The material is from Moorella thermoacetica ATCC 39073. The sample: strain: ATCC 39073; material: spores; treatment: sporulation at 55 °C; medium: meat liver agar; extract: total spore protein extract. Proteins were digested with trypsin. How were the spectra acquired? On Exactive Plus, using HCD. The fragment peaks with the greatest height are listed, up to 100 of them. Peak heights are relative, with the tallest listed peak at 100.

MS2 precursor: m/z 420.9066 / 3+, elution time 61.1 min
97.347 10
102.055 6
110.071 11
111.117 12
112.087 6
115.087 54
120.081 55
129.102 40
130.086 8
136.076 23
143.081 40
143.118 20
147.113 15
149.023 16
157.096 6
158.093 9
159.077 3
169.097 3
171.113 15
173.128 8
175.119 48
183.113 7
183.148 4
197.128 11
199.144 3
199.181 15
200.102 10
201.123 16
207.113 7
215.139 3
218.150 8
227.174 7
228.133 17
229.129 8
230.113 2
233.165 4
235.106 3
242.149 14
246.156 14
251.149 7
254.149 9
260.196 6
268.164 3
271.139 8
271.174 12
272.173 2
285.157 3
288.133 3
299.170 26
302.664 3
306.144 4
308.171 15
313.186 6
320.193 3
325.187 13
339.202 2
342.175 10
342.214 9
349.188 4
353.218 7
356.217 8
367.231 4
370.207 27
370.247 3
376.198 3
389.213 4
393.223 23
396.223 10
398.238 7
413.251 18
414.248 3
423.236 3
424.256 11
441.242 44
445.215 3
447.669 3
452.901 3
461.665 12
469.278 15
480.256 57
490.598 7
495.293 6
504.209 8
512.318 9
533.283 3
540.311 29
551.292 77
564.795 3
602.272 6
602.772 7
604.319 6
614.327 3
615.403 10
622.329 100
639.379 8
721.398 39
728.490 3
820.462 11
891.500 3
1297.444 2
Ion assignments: {"175.12": "y1 +R", "246.16": "y2 +A", "393.22": "y3 +F", "480.26": "y4 +S", "551.29": "y5 +A", "622.33": "y6 +A", "721.40": "y7 +V", "820.46": "y8 +V", "891.50": "y9 +A", "143.08": "b2 +AA", "200.10": "b3 +G", "299.17": "b4 +V", "370.21": "b5 +A", "441.24": "b6 +A", "540.31": "b7 +V", "639.38": "b8 +V", "158.09": "y1-NH3", "229.13": "y2-NH3", "376.20": "y3-NH3", "533.28": "y5-H2O", "604.32": "y6-H2O", "302.66": "y6-H2O++", "423.24": "b6-H2O", "115.09": "a2", "271.17": "a4", "342.21": "a5", "413.25": "a6", "512.32": "a7", "129.10": "internal-GV-CO", "143.12": "internal-VA-CO", "157.10": "internal-GV", "159.08": "internal-AS", "171.11": "internal-VA", "199.14": "internal-VV", "207.11": "internal-SF-CO", "228.13": "internal-AGV", "230.11": "internal-AAS", "235.11": "internal-SF", "242.15": "internal-VAA", "288.13": "internal-ASF-H2O", "306.14": "internal-ASF", "112.09": "imm(R-NH3)", "120.08": "imm(F)"}
Top candidate: AAGVAAVVAASFAR
Certainty: 99%
Molecular formula: C56H93N17O16
Monoisotopic mass: 1259.6986 Da
Intensity explained: 68%
Backbone bonds with an ion: 12 of 13
Source protein: 3-isopropylmalate dehydratase small subunit (leuD, Q2RG99)
Observed mass: 1259.698 Da